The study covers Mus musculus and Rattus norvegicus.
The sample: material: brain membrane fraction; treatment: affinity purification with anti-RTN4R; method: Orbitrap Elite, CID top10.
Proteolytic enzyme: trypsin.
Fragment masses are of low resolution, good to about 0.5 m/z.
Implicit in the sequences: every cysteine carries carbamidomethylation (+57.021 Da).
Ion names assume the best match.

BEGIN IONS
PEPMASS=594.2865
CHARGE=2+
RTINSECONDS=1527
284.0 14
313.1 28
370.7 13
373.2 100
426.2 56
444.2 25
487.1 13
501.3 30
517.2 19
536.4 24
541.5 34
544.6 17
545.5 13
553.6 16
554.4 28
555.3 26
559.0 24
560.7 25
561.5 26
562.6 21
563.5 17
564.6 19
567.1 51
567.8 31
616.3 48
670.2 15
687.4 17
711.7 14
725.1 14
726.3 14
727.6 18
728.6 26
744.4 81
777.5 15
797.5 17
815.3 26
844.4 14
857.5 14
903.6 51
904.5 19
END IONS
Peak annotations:
373.2,y3
501.3,y4
616.3,y5
744.4,y6
857.5,y7
444.2,b4
687.4,b6
815.3,b7
313.1,b3-H2O
426.2,b4-H2O
554.4,b5-H2O
670.2,b6-NH3
Sequence: [Formyl]-SQSLQDQPTR (probable, 85%)
PTMs: formylation on the N-terminus
Molecular formula: C47H78N16O20
Calculated monoisotopic mass: 1186.5578 Da
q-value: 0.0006
Neutral mass: 1186.558 Da
Stretches of unproven order: S1-S3, P8-R10